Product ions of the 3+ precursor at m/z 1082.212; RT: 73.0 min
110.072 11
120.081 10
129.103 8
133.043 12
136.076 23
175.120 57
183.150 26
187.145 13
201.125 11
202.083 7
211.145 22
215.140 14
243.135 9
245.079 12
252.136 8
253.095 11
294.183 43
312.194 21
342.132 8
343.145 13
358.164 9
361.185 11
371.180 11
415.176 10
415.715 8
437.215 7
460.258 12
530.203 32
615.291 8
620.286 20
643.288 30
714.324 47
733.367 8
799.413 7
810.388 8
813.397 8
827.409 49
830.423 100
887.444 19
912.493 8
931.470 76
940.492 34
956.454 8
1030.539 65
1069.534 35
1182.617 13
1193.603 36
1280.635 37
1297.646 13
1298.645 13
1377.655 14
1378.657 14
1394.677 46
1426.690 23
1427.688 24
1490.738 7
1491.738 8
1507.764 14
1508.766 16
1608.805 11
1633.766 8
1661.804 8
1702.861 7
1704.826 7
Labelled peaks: {"y7": 830.423, "y8": 931.470, "y9": 1030.539, "y1": 175.120, "b7": 827.409, "b6": 714.324, "y12": 1394.677, "int PLT-H2O": 294.183, "y11": 1280.635, "y10": 1193.603, "b9": 1069.534, "b8": 940.492, "b4": 530.203, "b5": 643.288, "int PL-CO": 183.150, "b12 13C": 1427.688, "immonium Y": 136.076, "b12": 1426.690, "int PL": 211.145, "int PLT": 312.194, "y5": 620.286, "y13 13C": 1508.766, "y13": 1507.764, "int LT": 215.140, "y12-NH3 13C": 1378.657, "y12-NH3": 1377.655, "b10": 1182.617, "b11": 1297.646, "b11 13C": 1298.645, "int LT-CO": 187.145, "y4": 460.258, "int DE": 245.079, "immonium C(cam)": 133.043, "immonium H": 110.072, "int PIC(cam)": 371.180, "y14": 1608.805, "int VT": 201.125, "y3": 361.185, "int HD": 253.095, "b3": 415.176, "int LE": 243.135, "int ELD": 358.164, "a8": 912.493, "a5": 615.291, "y6": 733.367, "y13-NH3 13C": 1491.738, "b7-NH3": 810.388, "y7^2": 415.715, "int DEP": 342.132, "y7-NH3": 813.397, "a7": 799.413, "int HDIA": 437.215, "int NS": 202.083, "y13-NH3": 1490.738}
Top candidate: YNHDIALLELDEPLTLNSYVTPIC(cam)VADR - 99%
Mods: carbamidomethylation on C24; Calculated mass: 3243.6122 Da; Share of listed intensity explained: 93%; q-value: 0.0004; Source protein: Coagulation factor IX (F9, A0A6J2E5P5); Residues: 310-337

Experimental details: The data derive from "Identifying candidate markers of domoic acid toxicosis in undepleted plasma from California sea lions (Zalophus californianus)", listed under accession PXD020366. Sample from Zalophus californianus. Re-analysis of undepleted plasma from California sea lions with or without chronic domoic acid toxicosis, to find candidate protein markers of the disease. 31 plasma samples (14 with toxicosis, 17 without) were analysed in randomized order by label-free shotgun proteomics, with a pooled sample as technical replicate. Plasma diluted, reduced (DTT), alkylated (chloroacetamide), LysC/trypsin digested, C18 spin-column cleanup; nanoLC C18 65 min gradient on Orbitrap Fusion Lumos, positive mode, data-dependent HCD, high-resolution MS1 and MS2, label-free MS1 quantification. Sample details: material: plasma, undepleted. The sample was digested using trypsin. The mass spectrometer was Orbitrap Fusion Lumos.